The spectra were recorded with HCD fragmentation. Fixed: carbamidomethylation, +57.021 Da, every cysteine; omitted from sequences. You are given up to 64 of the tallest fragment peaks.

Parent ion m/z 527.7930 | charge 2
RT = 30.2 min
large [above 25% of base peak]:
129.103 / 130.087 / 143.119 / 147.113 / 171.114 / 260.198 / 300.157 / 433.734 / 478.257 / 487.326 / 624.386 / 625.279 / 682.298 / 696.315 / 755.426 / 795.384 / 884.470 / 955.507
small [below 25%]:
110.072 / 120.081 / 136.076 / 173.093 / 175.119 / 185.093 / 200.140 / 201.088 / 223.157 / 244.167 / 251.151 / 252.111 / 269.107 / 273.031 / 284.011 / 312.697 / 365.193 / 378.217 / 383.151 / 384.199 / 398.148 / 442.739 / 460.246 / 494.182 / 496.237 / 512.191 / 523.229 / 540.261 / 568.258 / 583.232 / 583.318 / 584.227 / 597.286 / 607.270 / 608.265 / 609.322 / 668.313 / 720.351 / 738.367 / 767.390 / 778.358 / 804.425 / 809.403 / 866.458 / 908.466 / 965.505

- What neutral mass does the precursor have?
  From (m/z − 1.00728) × 2 we get 1053.571 Da.

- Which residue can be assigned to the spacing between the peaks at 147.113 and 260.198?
  The gap comes to 113.085. The residue that fits is leucine or isoleucine (L/I), residue mass 113.084.

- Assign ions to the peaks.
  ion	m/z
y1 +K	147.11
y2 +L	260.20
y4 +NI	487.33
y4++	244.17
y5 +H	624.39
y5++	312.70
y6 +M	755.43
y6++	378.22
y7 +E	884.47
y7++	442.74
y8 +A	955.51
y8++	478.26
b2 +VA	171.11
b3 +E	300.16
b5 +MH	568.26
b6 +N	682.30
b7 +I	795.38
b8 +L	908.47
y1-H2O	129.10
y1-NH3	130.09
y7-H2O	866.46
y7-H2O++	433.73
b7-NH3	778.36
a2	143.12
a5	540.26
a7	767.39
internal AE-CO	173.09
internal AE	201.09
internal HN	252.11
internal MH	269.11
internal HNI	365.19
internal MHN	383.15
internal EMH	398.15
internal MHNI	496.24
internal EMHN	512.19
immonium H	110.07

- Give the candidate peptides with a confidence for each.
  1. VAEMHNILK (0.99)